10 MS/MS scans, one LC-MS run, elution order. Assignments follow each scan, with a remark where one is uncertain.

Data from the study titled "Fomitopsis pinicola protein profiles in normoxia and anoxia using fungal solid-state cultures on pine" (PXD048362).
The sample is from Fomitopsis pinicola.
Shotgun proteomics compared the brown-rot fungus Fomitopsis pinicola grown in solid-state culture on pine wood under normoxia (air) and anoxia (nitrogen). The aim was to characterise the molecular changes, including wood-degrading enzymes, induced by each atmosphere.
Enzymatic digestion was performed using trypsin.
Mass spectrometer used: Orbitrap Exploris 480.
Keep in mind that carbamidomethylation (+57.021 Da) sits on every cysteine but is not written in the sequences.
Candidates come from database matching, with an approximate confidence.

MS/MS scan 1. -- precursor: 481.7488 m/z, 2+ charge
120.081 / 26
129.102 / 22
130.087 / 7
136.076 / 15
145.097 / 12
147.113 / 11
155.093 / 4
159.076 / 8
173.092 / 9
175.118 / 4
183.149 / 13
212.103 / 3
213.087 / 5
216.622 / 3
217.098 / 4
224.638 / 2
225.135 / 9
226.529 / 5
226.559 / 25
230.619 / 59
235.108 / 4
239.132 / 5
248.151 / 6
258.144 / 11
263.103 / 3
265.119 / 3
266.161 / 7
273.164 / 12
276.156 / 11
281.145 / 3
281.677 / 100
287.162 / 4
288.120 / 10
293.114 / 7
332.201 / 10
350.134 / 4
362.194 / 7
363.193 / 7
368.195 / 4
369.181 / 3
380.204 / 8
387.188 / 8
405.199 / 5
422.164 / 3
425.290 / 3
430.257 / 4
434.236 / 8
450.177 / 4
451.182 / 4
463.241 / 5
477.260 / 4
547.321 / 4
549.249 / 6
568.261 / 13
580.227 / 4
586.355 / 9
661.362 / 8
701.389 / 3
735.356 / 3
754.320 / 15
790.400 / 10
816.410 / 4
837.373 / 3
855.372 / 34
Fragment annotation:
- a2, 145.097
- b2, 173.092
- y1, 175.118
- y3, 363.193
- y7-NH3 2+, 387.188
- y4, 434.236
- y5, 547.321
- y6, 661.362
- y7, 790.400
Putative peptide: TAENLATSR - very likely
Molecular formula: C38H67N13O16
Intensity explained: 11%
Neutral mass: 961.483 Da
Apparently also in the isolation window: HKNPITGEYEEK, 3+, precursor 482.24. Ions: y1 147.113, b2 266.161, y2 276.156, b3 380.204, y3 405.199, y4 568.261, y6 754.320, y7 855.372

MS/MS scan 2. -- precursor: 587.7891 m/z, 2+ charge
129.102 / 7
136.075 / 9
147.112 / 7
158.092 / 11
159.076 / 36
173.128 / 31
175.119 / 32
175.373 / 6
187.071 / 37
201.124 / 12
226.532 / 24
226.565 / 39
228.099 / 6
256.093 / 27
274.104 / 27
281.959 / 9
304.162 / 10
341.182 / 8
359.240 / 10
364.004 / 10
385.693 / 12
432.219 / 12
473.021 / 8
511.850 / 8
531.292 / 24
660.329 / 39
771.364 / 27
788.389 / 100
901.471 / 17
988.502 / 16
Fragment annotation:
- y1-NH3, 158.092
- a2, 159.076
- internal SI-CO, 173.128
- y1, 175.119
- b2, 187.071
- internal SI, 201.124
- b3-H2O, 256.093
- b3, 274.104
- y2, 304.162
- y6-H2O 2+, 385.693
- y3, 432.219
- y4, 531.292
- y5, 660.329
- y6-NH3, 771.364
- y6, 788.389
- y7, 901.471
- y8, 988.502
Putative peptide: DASIQEVQER - near certain
Molecular formula: C47H79N15O20
Intensity explained: 76%
Neutral mass: 1173.564 Da

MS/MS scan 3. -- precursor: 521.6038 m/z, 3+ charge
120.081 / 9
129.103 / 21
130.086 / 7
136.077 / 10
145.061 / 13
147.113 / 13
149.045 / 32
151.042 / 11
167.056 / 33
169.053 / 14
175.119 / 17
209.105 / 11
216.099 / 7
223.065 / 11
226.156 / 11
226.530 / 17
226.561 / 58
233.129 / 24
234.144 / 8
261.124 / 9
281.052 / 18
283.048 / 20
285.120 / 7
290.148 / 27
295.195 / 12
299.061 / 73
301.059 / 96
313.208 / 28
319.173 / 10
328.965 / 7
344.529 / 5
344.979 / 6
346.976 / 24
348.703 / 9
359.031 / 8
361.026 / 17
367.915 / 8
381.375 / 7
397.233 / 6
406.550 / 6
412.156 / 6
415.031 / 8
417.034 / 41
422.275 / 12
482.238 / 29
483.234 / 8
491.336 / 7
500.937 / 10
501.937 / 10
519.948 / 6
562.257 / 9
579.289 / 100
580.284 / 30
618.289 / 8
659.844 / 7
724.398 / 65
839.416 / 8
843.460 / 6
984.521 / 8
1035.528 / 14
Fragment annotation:
- immonium Y, 136.077
- b2, 145.061
- y1, 175.119
- b3, 216.099
- b4-H2O, 285.120
- y5 2+, 290.148
- y3, 319.173
- internal PKPV, 422.275
- y4, 482.238
- y5-NH3, 562.257
- y5, 579.289
- b8, 724.398
- y7, 839.416
- b10, 984.521
- y9, 1035.528
Putative peptide: SGASPKPVPYPYGSR - near certain
Molecular formula: C71H107N19O21
Intensity explained: 30%
Neutral mass: 1561.790 Da

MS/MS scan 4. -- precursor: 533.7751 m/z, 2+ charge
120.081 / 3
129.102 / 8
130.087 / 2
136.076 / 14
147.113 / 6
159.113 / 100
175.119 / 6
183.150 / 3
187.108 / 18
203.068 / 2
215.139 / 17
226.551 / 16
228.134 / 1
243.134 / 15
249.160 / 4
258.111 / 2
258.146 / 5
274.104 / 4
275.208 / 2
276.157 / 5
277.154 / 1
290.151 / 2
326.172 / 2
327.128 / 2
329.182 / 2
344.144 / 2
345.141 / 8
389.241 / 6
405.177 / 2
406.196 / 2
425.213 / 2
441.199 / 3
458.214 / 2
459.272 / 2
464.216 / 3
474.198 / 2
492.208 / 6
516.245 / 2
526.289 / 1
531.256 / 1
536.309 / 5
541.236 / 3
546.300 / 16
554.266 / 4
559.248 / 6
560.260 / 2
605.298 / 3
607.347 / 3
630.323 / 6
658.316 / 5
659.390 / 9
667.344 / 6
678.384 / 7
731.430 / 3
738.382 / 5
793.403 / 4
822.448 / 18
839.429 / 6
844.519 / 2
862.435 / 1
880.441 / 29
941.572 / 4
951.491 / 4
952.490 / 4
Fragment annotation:
- immonium F, 120.081
- y1-H2O, 129.102
- y1-NH3, 130.087
- y1, 147.113
- a2, 159.113
- b2, 187.108
- internal SD, 203.068
- internal DAA, 258.111
- y2-H2O, 258.146
- internal SDA, 274.104
- y2, 276.157
- internal AAF, 290.151
- internal SDAA, 345.141
- y3, 389.241
- internal DAAF, 405.177
- y4, 536.309
- y5, 607.347
- y6, 678.384
- y7, 793.403
- y8-H2O, 862.435
- y8, 880.441
Putative peptide: SVSDAAFLEK - near certain
Molecular formula: C47H75N11O17
Intensity explained: 50%
Neutral mass: 1065.536 Da
Apparently also in the isolation window: LEYLSANVR, 2+, precursor 532.79. Ions: y1 175.119, b2 243.134, b3 406.196, y4 459.272, y5 546.300, y6 659.390, y7 822.448, y8 951.491

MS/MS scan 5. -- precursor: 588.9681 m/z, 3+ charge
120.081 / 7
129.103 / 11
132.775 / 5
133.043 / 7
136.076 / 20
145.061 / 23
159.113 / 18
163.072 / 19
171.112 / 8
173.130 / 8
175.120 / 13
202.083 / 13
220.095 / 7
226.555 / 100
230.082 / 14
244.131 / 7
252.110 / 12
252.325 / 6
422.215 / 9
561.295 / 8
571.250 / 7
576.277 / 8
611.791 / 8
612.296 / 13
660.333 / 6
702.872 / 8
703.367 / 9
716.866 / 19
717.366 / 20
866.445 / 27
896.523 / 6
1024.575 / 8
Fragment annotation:
- y2-H2O, 145.061
- y2, 163.072
- y3-H2O, 202.083
- y3, 220.095
- b3, 252.110
- b5, 422.215
- b11 2+, 576.277
- b12 2+, 611.791
- b14 2+, 716.866
- b14 2+ 13C, 717.366
Putative peptide: GGHGISLDEERAPLIGSG - very likely
Molecular formula: C74H121N23O27
Intensity explained: 30%
Neutral mass: 1763.882 Da

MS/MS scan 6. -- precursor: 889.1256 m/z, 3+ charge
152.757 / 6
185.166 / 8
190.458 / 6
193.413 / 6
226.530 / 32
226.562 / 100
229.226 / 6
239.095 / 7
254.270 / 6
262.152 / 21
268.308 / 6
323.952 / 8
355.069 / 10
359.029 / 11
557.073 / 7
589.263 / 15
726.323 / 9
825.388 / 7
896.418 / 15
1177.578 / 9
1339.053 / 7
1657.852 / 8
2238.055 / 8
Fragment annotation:
- a2, 185.166
- y2, 262.152
- y5, 589.263
- y6, 726.323
- y7, 825.388
- y8, 896.418
- y22 2+, 1177.578
Putative peptide: IVVATTRPETMLGDTAIAVHPDDSR - very likely
Molecular formula: C113H189N33O39S
Intensity explained: 27%
Neutral mass: 2664.355 Da

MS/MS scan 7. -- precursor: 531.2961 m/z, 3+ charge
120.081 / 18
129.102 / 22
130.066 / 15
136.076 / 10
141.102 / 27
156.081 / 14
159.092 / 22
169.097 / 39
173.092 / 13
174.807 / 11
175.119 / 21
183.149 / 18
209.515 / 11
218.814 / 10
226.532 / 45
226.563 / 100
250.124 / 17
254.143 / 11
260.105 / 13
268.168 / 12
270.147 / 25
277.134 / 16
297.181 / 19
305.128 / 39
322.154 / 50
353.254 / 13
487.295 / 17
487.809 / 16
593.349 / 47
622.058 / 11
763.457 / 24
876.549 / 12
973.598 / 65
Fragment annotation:
- immonium Y, 136.076
- immonium W, 159.092
- y1, 175.119
- internal PLG, 268.168
- internal PAT, 270.147
- y5 2+, 297.181
- a2, 322.154
- y9 2+, 487.295
- y5, 593.349
- y7, 763.457
- y8, 876.549
- y9, 973.598
Putative peptide: WYPATPLGLPHALR - very likely
Molecular formula: C77H114N20O17
Intensity explained: 40%
Neutral mass: 1590.866 Da

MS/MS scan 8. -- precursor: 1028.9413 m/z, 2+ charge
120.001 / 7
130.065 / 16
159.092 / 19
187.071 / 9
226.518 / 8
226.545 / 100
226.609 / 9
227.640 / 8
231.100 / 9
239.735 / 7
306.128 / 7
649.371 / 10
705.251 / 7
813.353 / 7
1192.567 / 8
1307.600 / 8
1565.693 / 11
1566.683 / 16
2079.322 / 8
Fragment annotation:
- immonium W, 159.092
- y2-H2O, 187.071
- y3, 306.128
- b6, 649.371
- b12, 1192.567
- b13, 1307.600
- b15, 1565.693
Putative peptide: DLGLHLGQGDADDEEWTEG - very likely
Molecular formula: C86H125N23O36
Intensity explained: 27%
Neutral mass: 2055.868 Da

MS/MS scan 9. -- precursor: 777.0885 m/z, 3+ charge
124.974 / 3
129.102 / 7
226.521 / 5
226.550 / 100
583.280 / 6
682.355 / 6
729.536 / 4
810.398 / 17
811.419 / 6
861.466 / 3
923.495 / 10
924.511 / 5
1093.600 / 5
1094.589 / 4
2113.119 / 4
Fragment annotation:
- y5, 583.280
- y6, 682.355
- y8, 810.398
- y9, 923.495
- y11, 1093.600
Putative peptide: IKEPNLAAEAAQGLLGAVSSYAR - toss-up
Neutral mass: 2328.244 Da

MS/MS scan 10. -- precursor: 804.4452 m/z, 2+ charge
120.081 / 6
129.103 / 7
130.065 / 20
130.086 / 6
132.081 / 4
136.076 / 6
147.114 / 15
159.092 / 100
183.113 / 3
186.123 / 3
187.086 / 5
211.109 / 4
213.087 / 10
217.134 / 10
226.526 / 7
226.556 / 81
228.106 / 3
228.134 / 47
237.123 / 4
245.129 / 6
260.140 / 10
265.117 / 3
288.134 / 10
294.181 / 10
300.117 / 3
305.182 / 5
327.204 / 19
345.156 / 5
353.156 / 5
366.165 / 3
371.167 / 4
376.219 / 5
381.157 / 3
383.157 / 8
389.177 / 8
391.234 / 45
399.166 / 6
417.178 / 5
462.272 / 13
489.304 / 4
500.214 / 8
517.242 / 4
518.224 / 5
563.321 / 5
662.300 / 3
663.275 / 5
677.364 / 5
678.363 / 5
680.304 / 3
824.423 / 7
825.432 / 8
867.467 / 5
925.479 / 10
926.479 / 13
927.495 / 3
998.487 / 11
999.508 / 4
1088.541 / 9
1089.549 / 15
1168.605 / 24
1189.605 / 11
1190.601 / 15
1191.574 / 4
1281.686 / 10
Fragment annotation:
- y1-H2O, 129.103
- y1-NH3, 130.086
- immonium Y, 136.076
- y1, 147.114
- b2-NH3, 211.109
- b2, 228.134
- y3, 305.182
- b3, 327.204
- y4, 376.219
- y5, 489.304
- y8, 867.467
- y9, 998.487
- y11, 1168.605
- y12, 1281.686
Putative peptide: LNVLGLMNTYIASAK - near certain
Molecular formula: C72H122N18O21S
Intensity explained: 24%
Neutral mass: 1606.876 Da